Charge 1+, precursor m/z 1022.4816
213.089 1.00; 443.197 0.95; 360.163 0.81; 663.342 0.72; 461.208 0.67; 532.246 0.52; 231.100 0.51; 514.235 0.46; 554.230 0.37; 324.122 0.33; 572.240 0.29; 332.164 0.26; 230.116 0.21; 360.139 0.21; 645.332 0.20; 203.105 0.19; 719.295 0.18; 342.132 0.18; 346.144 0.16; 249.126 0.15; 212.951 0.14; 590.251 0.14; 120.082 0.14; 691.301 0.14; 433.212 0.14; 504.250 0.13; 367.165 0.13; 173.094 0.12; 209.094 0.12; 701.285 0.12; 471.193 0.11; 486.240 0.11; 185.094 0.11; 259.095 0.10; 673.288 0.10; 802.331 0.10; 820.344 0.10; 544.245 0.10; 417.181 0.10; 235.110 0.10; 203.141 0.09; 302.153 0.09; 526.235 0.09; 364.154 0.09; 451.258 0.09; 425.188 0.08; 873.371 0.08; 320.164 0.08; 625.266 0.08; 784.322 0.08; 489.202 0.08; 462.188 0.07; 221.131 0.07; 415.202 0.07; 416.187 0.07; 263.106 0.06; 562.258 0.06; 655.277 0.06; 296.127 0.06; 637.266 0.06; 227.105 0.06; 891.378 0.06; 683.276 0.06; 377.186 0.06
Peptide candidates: {"TEEPDFTAL": 0.99}
Elemental formula: C45H67N9O18
Theoretical neutral mass: 1021.4604 Da
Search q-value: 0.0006
Protein's organism: Homo sapiens
Annotated peaks:
213.089 1.00 = none; 443.197 0.95 = none; 360.163 0.81 = int PDF; 663.342 0.72 = y6; 461.208 0.67 = int PDFT; 532.246 0.52 = int PDFTA; 231.100 0.51 = b2; 514.235 0.46 = none; 554.230 0.37 = none; 324.122 0.33 = int EPD-H2O; 572.240 0.29 = none; 332.164 0.26 = none; 230.116 0.21 = none; 360.139 0.21 = b3; 645.332 0.20 = y6-H2O; 203.105 0.19 = a2; 719.295 0.18 = b6; 342.132 0.18 = int EPD; 346.144 0.16 = int DFT-H2O; 249.126 0.15 = none; 212.951 0.14 = none; 590.251 0.14 = none; 120.082 0.14 = F immonium; 691.301 0.14 = a6; 433.212 0.14 = none; 504.250 0.13 = none; 367.165 0.13 = none; 173.094 0.12 = none; 209.094 0.12 = none; 701.285 0.12 = b6-H2O; 471.193 0.11 = none; 486.240 0.11 = none; 185.094 0.11 = none; 259.095 0.10 = none; 673.288 0.10 = none; 802.331 0.10 = b7-H2O; 820.344 0.10 = b7; 544.245 0.10 = none; 417.181 0.10 = none; 235.110 0.10 = none; 203.141 0.09 = y2; 302.153 0.09 = int FTA-H2O; 526.235 0.09 = none; 364.154 0.09 = int DFT; 451.258 0.09 = y4; 425.188 0.08 = none; 873.371 0.08 = b8-H2O; 320.164 0.08 = int FTA; 625.266 0.08 = none; 784.322 0.08 = none; 489.202 0.08 = int EPDF; 462.188 0.07 = none; 221.131 0.07 = none; 415.202 0.07 = none; 416.187 0.07 = none; 263.106 0.06 = none; 562.258 0.06 = none; 655.277 0.06 = none; 296.127 0.06 = none; 637.266 0.06 = none; 227.105 0.06 = none; 891.378 0.06 = b8; 683.276 0.06 = none; 377.186 0.06 = none

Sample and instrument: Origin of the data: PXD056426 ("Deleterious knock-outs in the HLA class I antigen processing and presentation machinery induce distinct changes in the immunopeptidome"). Origin (species): Homo sapiens. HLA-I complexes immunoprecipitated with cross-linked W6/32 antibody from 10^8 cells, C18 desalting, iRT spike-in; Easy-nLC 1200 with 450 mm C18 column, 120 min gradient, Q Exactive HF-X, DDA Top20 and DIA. Sample details: strain: HAP1; material: cultured cells; extract: HLA class I immunopeptides (W6/32 immunoprecipitation). These are peptides measured without any protease digest. Fragmentation = HCD.